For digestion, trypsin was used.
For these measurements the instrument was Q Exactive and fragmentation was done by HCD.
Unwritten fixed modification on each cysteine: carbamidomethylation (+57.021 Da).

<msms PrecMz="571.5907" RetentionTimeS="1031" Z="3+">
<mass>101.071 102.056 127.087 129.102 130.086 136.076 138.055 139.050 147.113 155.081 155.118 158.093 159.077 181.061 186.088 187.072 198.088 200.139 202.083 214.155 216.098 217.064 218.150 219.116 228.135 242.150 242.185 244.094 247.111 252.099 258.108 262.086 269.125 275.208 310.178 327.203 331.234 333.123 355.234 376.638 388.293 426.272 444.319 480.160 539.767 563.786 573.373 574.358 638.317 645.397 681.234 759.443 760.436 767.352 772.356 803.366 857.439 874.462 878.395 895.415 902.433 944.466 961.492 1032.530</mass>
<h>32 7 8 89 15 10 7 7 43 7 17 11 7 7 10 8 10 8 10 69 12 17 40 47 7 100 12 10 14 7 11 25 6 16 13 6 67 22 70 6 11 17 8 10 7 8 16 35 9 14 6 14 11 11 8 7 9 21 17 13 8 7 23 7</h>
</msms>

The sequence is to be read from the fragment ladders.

The precursor at m/z 571.5907, charge 3+, has a neutral mass of 1711.750 Da.

y ions: C-terminus first, starting mass water plus a proton (19.018):
y1 147.113: +128.095 = K
y2 275.208: +128.095 = K
y3 388.293: +113.085 = L/I
y 574.358: +186.065 = a gap consistent with W, or A + D, or E + G
y 645.397: +71.039 = A
y 759.443: +114.046 = N
y 874.462: +115.019 = D
y 961.492: +87.030 = S
y 1032.530: +71.038 = A
Between the last y ion and the whole peptide (MH+): 680.23 = an unassigned stretch

Stepping through the b ions from the N-terminus, beginning from a proton (1.007):
b2 262.086: +261.079 = a gap consistent with C(+57.02) + T, or M(+15.99) + N
b3 333.123: +71.037 = A
b4 480.160: +147.037 = M(+15.99)
b6 681.234: +201.074 = a gap consistent with N + S

These steps get as far as [261.079]AM[Oxidation][201.074]ASDNA[186.065]LKK, leaving the gaps open. Any L could be I.

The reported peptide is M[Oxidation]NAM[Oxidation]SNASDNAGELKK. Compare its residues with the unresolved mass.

The gap of 261.079 is M[Oxidation]N, calculated 261.078.
The gap of 201.074 is SN, calculated 201.075.
The gap of 186.065 is GE, calculated 186.064.
Calculated mass 1711.751 Da; observed 1711.750 Da.

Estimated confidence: very high, 99%
What each peak is: 147.11 (y1), 275.21 (y2), 388.29 (y3), 574.36 (y5), 645.40 (y6), 759.44 (y7), 874.46 (y8), 961.49 (y9), 1032.53 (y10), 262.09 (b2), 333.12 (b3), 480.16 (b4), 681.23 (b6), 129.10 (y1-H2O), 130.09 (y1-NH3), 857.44 (y8-NH3), 944.47 (y9-NH3), 198.09 (b2-CH4SO), 269.13 (b3-CH4SO), 258.11 (internal AGE), 102.06 (immonium E)